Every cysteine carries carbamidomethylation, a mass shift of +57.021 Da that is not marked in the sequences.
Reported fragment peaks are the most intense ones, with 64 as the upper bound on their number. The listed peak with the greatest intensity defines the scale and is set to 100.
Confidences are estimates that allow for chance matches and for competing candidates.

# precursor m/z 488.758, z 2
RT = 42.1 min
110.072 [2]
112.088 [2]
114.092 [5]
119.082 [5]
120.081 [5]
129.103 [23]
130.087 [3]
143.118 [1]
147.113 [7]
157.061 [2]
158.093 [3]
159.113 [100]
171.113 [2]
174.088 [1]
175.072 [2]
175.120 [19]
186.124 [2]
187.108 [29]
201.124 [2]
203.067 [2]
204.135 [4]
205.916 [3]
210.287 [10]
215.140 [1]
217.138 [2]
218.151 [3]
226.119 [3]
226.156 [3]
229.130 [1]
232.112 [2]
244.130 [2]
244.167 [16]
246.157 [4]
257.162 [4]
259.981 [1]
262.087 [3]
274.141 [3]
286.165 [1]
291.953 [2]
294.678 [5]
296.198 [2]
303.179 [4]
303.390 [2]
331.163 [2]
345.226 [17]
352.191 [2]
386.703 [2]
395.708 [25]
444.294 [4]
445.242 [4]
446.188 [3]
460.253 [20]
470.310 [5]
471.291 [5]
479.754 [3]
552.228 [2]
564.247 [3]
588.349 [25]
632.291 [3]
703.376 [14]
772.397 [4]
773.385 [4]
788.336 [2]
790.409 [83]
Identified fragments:
175.120: y1 +R
246.157: y2 +A
345.226: y3 +V
460.253: y4 +D
588.349: y5 +K
294.678: y5++
703.376: y6 +D
352.191: y6++
790.409: y7 +S
395.708: y7++
445.242: y8++ +V
187.108: b2 +SV
274.141: b3 +S
632.291: b6 +DKD
158.093: y1-NH3
229.130: y2-NH3
286.165: y5-NH3++
772.397: y7-H2O
773.385: y7-NH3
386.703: y7-H2O++
159.113: a2
479.754: prec-H2O++
143.118: internal VA-CO
171.113: internal VA
175.072: internal SD-CO
203.067: internal SD
244.130: internal DK
331.163: internal SDK
446.188: internal SDKD
112.088: immonium R-NH3
Match: SVSDKDVAR (99%)
Molecular formula: C39H69N13O16
Monoisotopic mass: 975.4985 Da
Matched intensity: 73%
Cleavages seen: 8 of 8
Protein: AT02348p (UQCR-C2, Q9VV75)
Specificity: one end was not made by the enzyme
Order not fixed by the main ion series: none

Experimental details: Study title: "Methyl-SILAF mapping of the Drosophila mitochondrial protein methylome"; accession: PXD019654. Species: Drosophila melanogaster. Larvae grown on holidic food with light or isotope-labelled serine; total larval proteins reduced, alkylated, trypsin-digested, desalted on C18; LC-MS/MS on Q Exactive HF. Proteins were subjected to digestion with trypsin. MS/MS fragmentation: HCD.